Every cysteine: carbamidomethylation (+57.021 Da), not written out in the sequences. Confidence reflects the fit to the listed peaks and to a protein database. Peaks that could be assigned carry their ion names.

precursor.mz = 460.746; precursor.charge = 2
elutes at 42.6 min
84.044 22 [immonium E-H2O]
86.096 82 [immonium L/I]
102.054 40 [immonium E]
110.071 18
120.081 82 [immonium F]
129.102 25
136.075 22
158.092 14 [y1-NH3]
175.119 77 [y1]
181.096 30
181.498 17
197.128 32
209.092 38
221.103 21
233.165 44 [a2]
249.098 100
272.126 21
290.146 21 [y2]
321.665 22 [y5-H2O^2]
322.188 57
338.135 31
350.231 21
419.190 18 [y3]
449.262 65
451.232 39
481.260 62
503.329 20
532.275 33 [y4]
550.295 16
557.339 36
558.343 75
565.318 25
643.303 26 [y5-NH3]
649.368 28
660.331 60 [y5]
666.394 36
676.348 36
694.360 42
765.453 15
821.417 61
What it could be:
1) FLQIEDR (near certain, 99%)
PTMs: none
Elemental formula: C41H65N11O13
Theoretical neutral mass: 919.4763 Da
From protein: Probable ATP-dependent 6-phosphofructokinase (TGME49_240890, A0A125YZ29)
Protein's organism: Toxoplasma gondii
Observed mass: 919.477 Da

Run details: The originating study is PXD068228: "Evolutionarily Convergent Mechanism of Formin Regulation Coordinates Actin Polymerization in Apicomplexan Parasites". Sample source (organism): Toxoplasma gondii ME49. Experimental condition: strain: ME49; extract: in-gel tryptic digest. Digestion of the proteins employed trypsin. Mass spectrometer: Orbitrap Eclipse.